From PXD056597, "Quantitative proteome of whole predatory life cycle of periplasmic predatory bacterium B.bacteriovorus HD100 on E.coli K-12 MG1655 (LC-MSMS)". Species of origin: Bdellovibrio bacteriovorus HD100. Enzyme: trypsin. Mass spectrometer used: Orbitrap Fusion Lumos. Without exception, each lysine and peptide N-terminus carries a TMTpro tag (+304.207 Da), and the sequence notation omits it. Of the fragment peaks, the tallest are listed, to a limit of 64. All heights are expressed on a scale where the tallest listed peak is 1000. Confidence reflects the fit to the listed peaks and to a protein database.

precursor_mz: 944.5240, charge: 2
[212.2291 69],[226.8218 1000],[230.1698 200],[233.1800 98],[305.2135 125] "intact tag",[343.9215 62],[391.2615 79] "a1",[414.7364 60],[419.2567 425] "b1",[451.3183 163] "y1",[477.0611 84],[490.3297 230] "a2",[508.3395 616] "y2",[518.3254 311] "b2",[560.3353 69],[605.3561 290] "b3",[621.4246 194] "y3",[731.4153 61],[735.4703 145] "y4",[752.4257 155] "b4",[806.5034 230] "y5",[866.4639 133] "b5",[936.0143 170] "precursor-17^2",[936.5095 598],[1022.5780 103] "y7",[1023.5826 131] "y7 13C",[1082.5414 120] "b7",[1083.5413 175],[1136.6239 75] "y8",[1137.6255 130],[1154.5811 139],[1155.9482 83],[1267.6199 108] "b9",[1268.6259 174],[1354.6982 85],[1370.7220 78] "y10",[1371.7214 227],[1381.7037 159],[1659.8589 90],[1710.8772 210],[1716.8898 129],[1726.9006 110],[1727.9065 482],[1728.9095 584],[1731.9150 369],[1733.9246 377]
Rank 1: NVSFNSEANLGK
Chance of being right: 99%
Modifications: only the fixed ones | Precursor mass error: -0.7 ppm | Intensity explained: 40% | Backbone bonds with an ion: 10 of 11 | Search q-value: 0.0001 | Residues the ladder does not order: S6-E7